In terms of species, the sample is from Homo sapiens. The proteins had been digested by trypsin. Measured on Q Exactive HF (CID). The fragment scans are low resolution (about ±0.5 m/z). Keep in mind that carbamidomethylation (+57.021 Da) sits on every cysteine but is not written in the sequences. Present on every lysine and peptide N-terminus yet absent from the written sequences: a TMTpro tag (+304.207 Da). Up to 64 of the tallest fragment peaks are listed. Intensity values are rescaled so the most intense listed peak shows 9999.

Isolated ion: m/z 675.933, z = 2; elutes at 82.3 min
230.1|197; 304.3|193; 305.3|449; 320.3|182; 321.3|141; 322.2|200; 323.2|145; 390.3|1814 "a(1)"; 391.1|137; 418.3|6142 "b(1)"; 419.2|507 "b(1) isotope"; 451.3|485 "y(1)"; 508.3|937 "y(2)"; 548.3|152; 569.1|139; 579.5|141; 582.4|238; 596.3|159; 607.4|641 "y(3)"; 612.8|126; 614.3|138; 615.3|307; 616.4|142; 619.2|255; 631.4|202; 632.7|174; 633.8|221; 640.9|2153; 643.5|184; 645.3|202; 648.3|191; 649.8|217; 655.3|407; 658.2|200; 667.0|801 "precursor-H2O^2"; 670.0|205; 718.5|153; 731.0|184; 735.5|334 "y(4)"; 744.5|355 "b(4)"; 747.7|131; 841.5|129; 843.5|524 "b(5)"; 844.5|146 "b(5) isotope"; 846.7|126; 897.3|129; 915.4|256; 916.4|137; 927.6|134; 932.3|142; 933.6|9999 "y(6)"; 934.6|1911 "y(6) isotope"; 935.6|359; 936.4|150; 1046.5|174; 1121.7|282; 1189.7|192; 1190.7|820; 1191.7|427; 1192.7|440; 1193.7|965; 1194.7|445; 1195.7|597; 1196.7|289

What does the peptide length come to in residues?
A total of 7 residues.

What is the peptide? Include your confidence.
IPTQVGK
Estimated probability: 99%

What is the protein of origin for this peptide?
Rab11 family-interacting protein 1 (RAB11FIP1, Q6WKZ4), residues 1272 to 1278.